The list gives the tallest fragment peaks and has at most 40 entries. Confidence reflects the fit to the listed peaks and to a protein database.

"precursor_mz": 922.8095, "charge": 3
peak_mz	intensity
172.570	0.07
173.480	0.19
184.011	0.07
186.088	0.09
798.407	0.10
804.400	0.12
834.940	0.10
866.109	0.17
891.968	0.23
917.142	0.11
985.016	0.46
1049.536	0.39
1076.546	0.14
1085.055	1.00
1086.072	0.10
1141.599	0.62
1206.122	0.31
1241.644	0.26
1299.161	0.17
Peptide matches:
1. VANAELAEK(cm)NANLERENAGLQNALR [40%]
Precursor neutral mass: 2765.407 Da
Assignments: {"1085.055": "y19^2+", "1141.599": "y20^2+", "985.016": "y17^2+", "1049.536": "y18^2+", "1206.122": "y21^2+", "1241.644": "y22^2+", "891.968": "y16^2+", "866.109": "y23^3+", "1076.546": "y19-NH3^2+", "917.142": "prec-NH3^3+", "798.407": "b8", "834.940": "y15^2+", "186.088": "internal AN"}

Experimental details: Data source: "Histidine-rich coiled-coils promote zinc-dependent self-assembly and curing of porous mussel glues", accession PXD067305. The sample was prepared from Mytilus edulis. Proteins were subjected to digestion with trypsin. Recorded on Orbitrap Fusion.